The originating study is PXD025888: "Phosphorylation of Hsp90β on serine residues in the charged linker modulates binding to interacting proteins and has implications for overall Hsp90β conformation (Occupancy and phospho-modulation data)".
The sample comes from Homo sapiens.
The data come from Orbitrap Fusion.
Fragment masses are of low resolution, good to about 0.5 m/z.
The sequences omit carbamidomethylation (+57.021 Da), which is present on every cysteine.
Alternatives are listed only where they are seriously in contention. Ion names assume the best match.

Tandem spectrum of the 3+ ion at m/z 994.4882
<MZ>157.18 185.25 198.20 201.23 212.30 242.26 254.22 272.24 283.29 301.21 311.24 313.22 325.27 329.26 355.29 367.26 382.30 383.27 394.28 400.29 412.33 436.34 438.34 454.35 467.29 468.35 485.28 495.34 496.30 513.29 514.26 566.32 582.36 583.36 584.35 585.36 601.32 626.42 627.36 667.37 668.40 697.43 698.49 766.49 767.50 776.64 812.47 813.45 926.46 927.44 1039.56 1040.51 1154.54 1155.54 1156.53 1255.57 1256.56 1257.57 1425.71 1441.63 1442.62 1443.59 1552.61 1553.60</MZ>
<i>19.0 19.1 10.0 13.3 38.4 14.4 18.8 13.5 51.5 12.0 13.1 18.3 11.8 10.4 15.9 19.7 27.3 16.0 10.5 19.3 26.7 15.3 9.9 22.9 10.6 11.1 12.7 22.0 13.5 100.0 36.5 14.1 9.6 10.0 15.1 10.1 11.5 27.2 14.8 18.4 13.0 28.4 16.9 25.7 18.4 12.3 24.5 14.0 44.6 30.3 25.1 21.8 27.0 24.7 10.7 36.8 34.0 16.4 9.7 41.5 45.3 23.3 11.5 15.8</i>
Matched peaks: 513.29: y_5+ or b_5+, 283.29: y_3+, 1442.62: y_14+ isotope, 926.46: y_9+, 1441.63: y_14+, 212.30: y_2+, 1255.57: y_12+, 1256.56: y_12+ isotope, 927.44: y_9+ isotope, 697.43: y_7+, 382.30: b_4-H2O+, 626.42: y_6+, 1154.54: y_11+, 412.33: y_4+, 766.49: b_8-H2O+, 1039.56: y_10+, 1155.54: y_11+ isotope, 812.47: y_8+, 495.34: b_5-H2O+ or y_5-H2O+, 400.29: b_4+, 185.25: b_2+, 157.18: a_2+, 667.37: b_7-H2O+, 313.22: b_3+, 698.49: y_7+ isotope, 584.35: b_6+, 627.36: y_6+ isotope, 566.32: b_6-H2O+, 813.45: y_8+ isotope, 394.28: y_4-H2O+
Putative IDs:
- ALQSLATVFSSSGYQGETDLNDAITEAGK[+8.0142] (99%)
Modified residues: a heavy SILAC label on K29
Cleavages seen: 15 of 28
Taxon: Homo sapiens